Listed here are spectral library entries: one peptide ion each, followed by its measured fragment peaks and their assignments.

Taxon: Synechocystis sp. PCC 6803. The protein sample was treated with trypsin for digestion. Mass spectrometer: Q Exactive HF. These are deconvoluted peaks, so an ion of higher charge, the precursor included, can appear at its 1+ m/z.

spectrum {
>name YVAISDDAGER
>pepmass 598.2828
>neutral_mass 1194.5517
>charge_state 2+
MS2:
106.447 <53>
109.101 <175>
110.071 <96>
113.828 <53>
114.843 <54>
121.967 <51>
123.081 <1000>
123.989 <96>
129.102 <285>
130.830 <57>
134.993 <158>
136.076 <654> [Y immonium]
137.060 <113>
137.096 <155>
139.075 <260>
147.113 <89>
155.106 <484>
158.879 <56>
173.328 <57>
175.119 <54> [y1]
175.594 <58>
183.358 <55>
186.750 <52>
204.057 <53>
210.025 <321>
213.337 <81>
215.374 <79>
215.379 <903>
215.388 <73>
235.144 <780> [a2]
253.093 <69>
263.138 <460> [b2]
266.084 <54>
301.816 <80>
316.202 <53>
334.177 <128> [b3]
352.516 <53>
405.578 <67>
426.932 <97>
432.220 <177> [y4]
547.246 <114> [y5]
607.166 <63>
641.499 <55>
704.068 <63>
727.081 <69>
749.306 <290> [y7]
814.732 <60>
859.164 <60>
862.390 <190> [y8]
933.426 <622> [y9]
941.567 <64>
1028.456 <59>
1096.871 <58>
}
Posterior probability: 99%

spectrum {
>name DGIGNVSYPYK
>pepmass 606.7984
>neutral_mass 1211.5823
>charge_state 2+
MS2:
103.039 <16>
111.044 <39>
123.081 <15>
127.050 <17>
129.055 <15>
129.102 <66> [y1-H2O]
130.086 <38> [y1-NH3]
133.086 <131>
136.076 <42> [Y immonium]
143.118 <55> [internal-GI-CO]
145.061 <31> [a2]
147.113 <140> [y1]
155.070 <36>
171.113 <45> [internal-GI]
172.072 <44> [internal-GN]
173.056 <85> [b2]
175.119 <22>
177.112 <15>
185.056 <22>
187.108 <26> [internal-VS]
214.119 <27> [internal-NV]
215.452 <55>
215.458 <65>
223.108 <17>
225.043 <36>
225.050 <18>
226.119 <19>
233.128 <131> [internal-YP-CO]
239.095 <24>
240.134 <25>
246.108 <15>
256.129 <29>
258.145 <97> [a3]
261.123 <126> [internal-YP]
268.129 <24> [b3-H2O]
271.140 <43> [internal-GNV]
285.155 <27> [internal-IGN]
286.139 <83> [b3]
292.166 <18> [y2-H2O]
301.817 <22>
310.176 <94> [y2]
327.094 <34>
340.161 <31>
343.161 <14> [b4]
389.218 <44> [y3-H2O]
394.172 <33>
407.228 <1000> [y3]
412.182 <50>
422.167 <18>
440.177 <51> [b5-NH3]
475.228 <31>
493.240 <27>
503.225 <26>
539.246 <23> [b6-NH3]
556.273 <25> [b6]
570.292 <143> [y4]
572.291 <81>
657.324 <270> [y5]
690.316 <16>
756.392 <140> [y6]
870.435 <134> [y7]
899.483 <22>
910.431 <51> [y8-NH3]
927.456 <729> [y8]
}
Posterior probability: 99%

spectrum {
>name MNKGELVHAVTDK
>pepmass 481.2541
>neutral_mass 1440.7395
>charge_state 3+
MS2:
104.053 <1000> [M immonium]
110.071 <447> [H immonium]
129.102 <845> [y1-H2O]
130.086 <255> [y1-NH3]
136.076 <533>
147.113 <292> [y1]
165.054 <149>
171.113 <48> [internal-AV]
173.128 <125> [internal-VT-CO]
182.081 <143>
185.165 <43>
187.071 <59> [internal-GE]
190.987 <53>
201.069 <169>
201.123 <121> [internal-VT]
209.092 <95>
209.103 <72> [internal-HA]
214.266 <315>
226.118 <202>
229.064 <97> [b2-NH3]
243.145 <94> [internal-NK]
244.093 <59>
244.129 <46> [y2-H2O]
246.090 <126> [b2]
247.075 <60>
262.139 <134> [y2]
300.155 <72> [internal-GEL]
308.172 <44> [internal-VHA]
363.187 <184> [y3]
368.120 <45>
371.936 <58>
389.946 <47>
398.952 <138>
405.957 <37>
414.953 <38>
416.963 <608>
417.948 <41>
462.255 <98> [y4]
475.578 <54> [prec-NH3³⁺]
524.246 <53>
527.317 <44>
533.290 <433> [y5]
534.787 <150> [y10²⁺]
560.249 <46> [b5]
562.302 <43>
603.827 <38>
604.367 <42>
655.856 <78> [y12²⁺]
661.342 <43>
661.370 <68>
670.350 <490> [y6]
673.333 <72> [b6]
717.450 <42>
760.438 <88>
769.419 <78> [y7]
772.401 <55> [b7]
882.502 <41> [y8]
1014.359 <48>
1068.566 <173> [y10]
1129.387 <134>
1195.654 <51>
1196.662 <147> [y11]
1310.705 <100> [y12]
1441.745 <138> [prec]
}
Posterior probability: 99%

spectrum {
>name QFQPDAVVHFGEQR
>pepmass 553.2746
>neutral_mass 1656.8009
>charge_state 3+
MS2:
101.071 <352> [a1]
103.191 <46>
106.457 <45>
107.086 <50>
109.065 <106>
109.101 <108>
110.071 <406> [H immonium]
111.044 <76>
112.087 <44> [R-NH3 immonium]
113.472 <47>
119.086 <81>
120.081 <294> [F immonium]
121.018 <53>
123.081 <263>
125.060 <129>
129.102 <58>
133.086 <103>
133.302 <44>
135.602 <46>
136.076 <50>
153.865 <47>
175.119 <113> [y1]
178.657 <52>
180.539 <50>
203.119 <80>
213.087 <152> [internal-PD]
215.025 <1000>
220.544 <48>
230.129 <215>
231.112 <490>
237.135 <57> [internal-VH]
248.139 <178> [a2]
258.123 <122> [b2-H2O]
259.108 <160> [b2-NH3]
276.134 <217> [b2]
284.124 <299> [internal-PDA]
303.177 <195> [y2]
320.906 <47>
324.119 <69>
326.207 <67>
332.550 <45>
338.332 <51>
355.197 <150>
370.807 <70>
383.192 <149> [internal-PDAV]
386.182 <90> [b3-H2O]
387.166 <103> [b3-NH3]
387.188 <132> [y6²⁺]
441.244 <49>
489.241 <210> [y4]
636.309 <682> [y5]
728.086 <55>
773.368 <720> [y6]
840.577 <55>
867.436 <112> [b8-H2O]
872.436 <413> [y7]
952.566 <51>
957.233 <52>
1042.542 <60> [y9]
1209.803 <87>
1230.988 <52>
1254.621 <175> [y11]
1400.477 <60>
1445.595 <57>
}
Posterior probability: 99%

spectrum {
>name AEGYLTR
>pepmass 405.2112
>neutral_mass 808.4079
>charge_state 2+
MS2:
102.055 <173> [E immonium]
110.060 <13>
128.071 <12>
128.951 <11>
129.102 <23>
136.076 <158> [Y immonium]
138.055 <14>
147.113 <24>
155.081 <179>
156.065 <14>
158.092 <11> [y1-NH3]
169.061 <12>
173.092 <592> [a2]
175.119 <114> [y1]
176.972 <54>
193.097 <44> [internal-GY-CO]
194.982 <14>
201.087 <264> [b2]
210.025 <77>
212.021 <13>
215.139 <14> [internal-LT]
221.092 <19> [internal-GY]
235.144 <52>
258.108 <40> [b3]
259.140 <56> [y2-NH3]
262.138 <36>
276.166 <109> [y2]
326.902 <17>
333.175 <31>
344.912 <80>
362.922 <22>
372.223 <24> [y3-NH3]
389.250 <165> [y3]
393.177 <12>
434.223 <48>
547.308 <40>
552.313 <74> [y4]
574.298 <10>
592.307 <18> [y5-NH3]
609.335 <1000> [y5]
710.371 <26>
720.366 <59> [y6-H2O]
738.377 <86> [y6]
748.362 <25>
}
Posterior probability: 99%

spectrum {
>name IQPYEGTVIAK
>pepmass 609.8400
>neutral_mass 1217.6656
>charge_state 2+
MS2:
104.053 <47>
123.080 <33>
129.102 <88> [y1-H2O]
130.086 <26> [y1-NH3]
131.118 <330>
133.086 <15>
134.993 <12>
136.076 <70> [Y immonium]
147.113 <45> [y1]
151.075 <11>
167.055 <16>
197.128 <13>
208.097 <61>
214.155 <41> [a2]
215.422 <14>
215.427 <144>
218.150 <45> [y2]
225.123 <180> [b2-NH3]
233.128 <117> [internal-PY-CO]
239.095 <26>
240.134 <11>
242.149 <331> [b2]
261.123 <50> [internal-PY]
262.139 <14>
299.061 <22>
301.830 <12>
331.233 <25> [y3]
355.069 <141>
369.176 <22>
390.165 <68> [internal-PYE]
415.036 <18>
430.300 <15> [y4]
447.186 <17> [internal-PYEG]
530.224 <34>
544.292 <25> [y10-H2O²⁺]
548.235 <34> [internal-PYEGT]
588.370 <85> [y6]
601.296 <26>
619.306 <20>
629.292 <133>
647.302 <78> [internal-PYEGTV]
717.414 <142> [y7]
732.393 <22>
742.375 <41>
760.385 <65>
813.413 <18>
831.421 <28>
880.477 <85> [y8]
959.518 <18> [y9-H2O]
977.529 <1000> [y9]
1030.058 <14>
1088.558 <19> [y10-NH3]
}
Posterior probability: 99%